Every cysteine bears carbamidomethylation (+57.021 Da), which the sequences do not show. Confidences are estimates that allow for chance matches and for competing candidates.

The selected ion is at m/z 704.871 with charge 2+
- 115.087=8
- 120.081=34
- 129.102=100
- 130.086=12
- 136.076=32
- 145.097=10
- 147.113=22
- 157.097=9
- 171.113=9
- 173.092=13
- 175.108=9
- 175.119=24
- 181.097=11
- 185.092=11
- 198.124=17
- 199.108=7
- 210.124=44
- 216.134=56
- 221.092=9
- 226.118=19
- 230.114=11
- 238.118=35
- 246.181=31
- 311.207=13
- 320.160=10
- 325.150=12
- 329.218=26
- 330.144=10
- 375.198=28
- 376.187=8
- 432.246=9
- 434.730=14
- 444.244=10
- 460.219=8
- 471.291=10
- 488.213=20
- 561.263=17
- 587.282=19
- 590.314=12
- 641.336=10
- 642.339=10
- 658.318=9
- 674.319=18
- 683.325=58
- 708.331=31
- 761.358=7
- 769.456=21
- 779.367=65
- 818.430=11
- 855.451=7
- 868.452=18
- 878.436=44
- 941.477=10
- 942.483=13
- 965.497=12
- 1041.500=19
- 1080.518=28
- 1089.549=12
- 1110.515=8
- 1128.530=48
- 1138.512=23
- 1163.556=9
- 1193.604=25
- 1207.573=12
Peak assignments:
147.113 y1 +K
246.181 y2 +V
432.246 y4 +AD
590.314 y6 +SA
818.430 y8 +LD
965.497 y9 +F
1080.518 y10 +D
1193.604 y11 +I
216.134 b2 +SK
329.218 b3 +I
444.244 b4 +D
1163.556 b11
129.102 y1-18
130.086 y1-17
198.124 b2-18
199.108 b2-17
311.207 b3-18
230.114 SAA internal
376.187 IDF internal
120.081 Imm-F
Proposed peptides:
* SKIDFLDSAADVK, probability 99%
Chemical formula: C62H101N15O22; Calculated mass: 1407.7246 Da; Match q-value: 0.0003; Protein: Tyrosine--tRNA ligase (A0A0F7SRF6); Neutral mass: 1407.727 Da; Order taken from the database: S1-K2, L6-D7, S8-A9, A10-D11

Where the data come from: Organism(s): Phaffia rhodozyma. Sample details: strain: CBS 6938; material: cells; time: 12 h culture; extract: K-ε-GG ubiquitin remnant peptide enrichment. Proteolysis was carried out with trypsin. Instrument: Q Exactive HF-X; fragmentation: HCD.